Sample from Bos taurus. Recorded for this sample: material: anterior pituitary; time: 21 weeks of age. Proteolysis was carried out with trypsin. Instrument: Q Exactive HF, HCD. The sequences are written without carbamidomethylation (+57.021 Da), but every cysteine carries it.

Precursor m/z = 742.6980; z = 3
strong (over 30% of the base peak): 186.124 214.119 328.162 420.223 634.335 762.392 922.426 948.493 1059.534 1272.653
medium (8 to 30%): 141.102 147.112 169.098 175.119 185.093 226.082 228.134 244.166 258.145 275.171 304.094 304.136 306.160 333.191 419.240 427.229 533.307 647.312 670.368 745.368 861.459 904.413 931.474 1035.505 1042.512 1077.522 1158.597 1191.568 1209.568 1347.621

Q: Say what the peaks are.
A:
175.119 y1
306.160 y2
419.240 y3
634.335 y5
762.392 y6
861.459 y7
948.493 y8
1077.522 y9
1191.568 y10
647.312 b5
922.426 b8
1035.505 b9
904.413 b16^2
745.368 y6-NH3
931.474 y8-NH3
1059.534 y9-H2O
1347.621 b12-H2O
228.134 LN internal

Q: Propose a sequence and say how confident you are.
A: VREFDSSTLNESVQNTIMR
Confidence: firm
Competing matches: none

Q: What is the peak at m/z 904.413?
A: m/z 904.413 is identified as b16^2, representing the first 16 residues (VREFDSSTLNESVQNT), charge 2+.

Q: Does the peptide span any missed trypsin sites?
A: 1 left uncut: after R2.